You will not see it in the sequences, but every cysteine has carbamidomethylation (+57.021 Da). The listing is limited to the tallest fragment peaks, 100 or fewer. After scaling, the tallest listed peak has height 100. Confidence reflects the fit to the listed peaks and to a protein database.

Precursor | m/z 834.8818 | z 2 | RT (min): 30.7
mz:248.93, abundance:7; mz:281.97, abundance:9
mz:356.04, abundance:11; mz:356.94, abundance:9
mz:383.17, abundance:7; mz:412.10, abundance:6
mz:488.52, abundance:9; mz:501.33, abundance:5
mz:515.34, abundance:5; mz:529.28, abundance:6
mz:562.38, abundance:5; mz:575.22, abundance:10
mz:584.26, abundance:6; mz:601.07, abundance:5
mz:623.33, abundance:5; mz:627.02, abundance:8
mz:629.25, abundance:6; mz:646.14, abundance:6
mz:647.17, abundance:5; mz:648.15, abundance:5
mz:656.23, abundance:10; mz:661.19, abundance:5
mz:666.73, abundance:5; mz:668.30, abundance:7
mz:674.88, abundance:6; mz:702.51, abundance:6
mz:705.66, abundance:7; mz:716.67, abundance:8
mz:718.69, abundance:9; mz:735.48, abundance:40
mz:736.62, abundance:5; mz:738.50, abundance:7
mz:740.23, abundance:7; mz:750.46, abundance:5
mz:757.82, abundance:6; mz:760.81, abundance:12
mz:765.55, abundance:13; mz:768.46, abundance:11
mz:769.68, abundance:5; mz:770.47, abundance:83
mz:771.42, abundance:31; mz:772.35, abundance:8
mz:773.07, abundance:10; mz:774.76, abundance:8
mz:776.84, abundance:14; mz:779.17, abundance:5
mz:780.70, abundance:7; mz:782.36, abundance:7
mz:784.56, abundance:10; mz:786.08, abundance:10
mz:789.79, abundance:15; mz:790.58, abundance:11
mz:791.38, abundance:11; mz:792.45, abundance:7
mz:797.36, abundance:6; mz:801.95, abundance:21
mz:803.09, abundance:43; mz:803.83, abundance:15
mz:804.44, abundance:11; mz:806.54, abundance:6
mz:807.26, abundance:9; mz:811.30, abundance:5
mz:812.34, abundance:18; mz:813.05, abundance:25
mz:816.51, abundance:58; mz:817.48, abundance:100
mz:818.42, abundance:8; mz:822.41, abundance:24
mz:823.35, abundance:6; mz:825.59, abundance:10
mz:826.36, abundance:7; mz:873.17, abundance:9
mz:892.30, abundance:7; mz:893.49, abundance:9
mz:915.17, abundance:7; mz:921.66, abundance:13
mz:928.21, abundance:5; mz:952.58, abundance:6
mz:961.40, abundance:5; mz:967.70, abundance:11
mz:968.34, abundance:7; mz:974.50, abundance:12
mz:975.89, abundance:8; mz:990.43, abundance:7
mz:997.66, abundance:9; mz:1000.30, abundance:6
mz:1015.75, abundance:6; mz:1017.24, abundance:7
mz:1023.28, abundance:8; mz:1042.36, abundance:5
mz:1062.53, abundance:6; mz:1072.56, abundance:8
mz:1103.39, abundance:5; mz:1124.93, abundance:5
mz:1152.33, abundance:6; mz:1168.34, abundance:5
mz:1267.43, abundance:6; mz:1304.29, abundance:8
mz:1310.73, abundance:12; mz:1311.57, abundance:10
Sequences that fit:
1. CETPSAAPEVPEEPR | 55%
Fragment matches: b5 575.22, y9 1023.28, y3-18 383.17, y8 952.58, b6 646.14, b10 1042.36

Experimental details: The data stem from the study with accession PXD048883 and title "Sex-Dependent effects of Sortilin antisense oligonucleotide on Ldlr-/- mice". Sample: Mus musculus. Sample details: material: aortic arch; genotype: Ldlr knockout; medium: high-fat diet; time: 15 weeks of treatment; treatment: control antisense oligonucleotide (ASO-CT). Peptides were produced with trypsin as the protease. Instrument and fragmentation method: Orbitrap Fusion Lumos, CID. The fragment scans are low resolution (about ±0.5 m/z).